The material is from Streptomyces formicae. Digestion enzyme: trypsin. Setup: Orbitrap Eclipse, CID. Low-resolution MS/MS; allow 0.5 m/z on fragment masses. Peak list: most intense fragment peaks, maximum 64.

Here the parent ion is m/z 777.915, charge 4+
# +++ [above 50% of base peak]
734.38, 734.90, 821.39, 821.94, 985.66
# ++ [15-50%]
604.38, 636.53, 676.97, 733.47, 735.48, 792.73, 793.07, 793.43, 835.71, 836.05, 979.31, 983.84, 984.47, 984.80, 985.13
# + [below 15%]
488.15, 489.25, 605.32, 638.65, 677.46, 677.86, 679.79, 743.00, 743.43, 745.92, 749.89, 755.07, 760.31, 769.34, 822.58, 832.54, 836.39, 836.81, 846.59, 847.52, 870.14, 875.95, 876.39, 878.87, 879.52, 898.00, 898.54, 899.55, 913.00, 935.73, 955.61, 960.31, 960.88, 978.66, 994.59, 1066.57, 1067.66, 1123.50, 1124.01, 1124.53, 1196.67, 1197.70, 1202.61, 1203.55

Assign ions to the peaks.
489.25: b_2+
604.38: b_3+
605.32: b_3+ isotope
636.53: y_17+++
638.65: b_15+++
676.97: y_12++
733.47: b_4+
734.38: y_13++
793.07: y_22+++
821.39: b_13++
836.05: y_23+++
846.59: b_5+
847.52: b_5+ isotope
875.95: y_16++
878.87: b_14++
898.00: y_25+++
994.59: y_9-H2O+
1196.67: y_11+
1197.70: y_11+ isotope
1202.61: b_9+
1203.55: b_9+ isotope

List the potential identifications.
1) (tmtpro)-LADEIPSGDRPADDRPSIGQVLQQAR - firm, 99%

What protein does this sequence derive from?
Cytoskeleton protein RodZ-like C-terminal domain-containing protein (KY5_5879, A0A291QHA2), residues 31 to 56.

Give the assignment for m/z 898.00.
That peak, m/z 898.00, is y_25+++: the last 25 residues (ADEIPSGDRPADDRPSIGQVLQQAR), charge 3+.

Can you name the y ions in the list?
y11, y12, y13, y16, y17, y22, y23 and y25.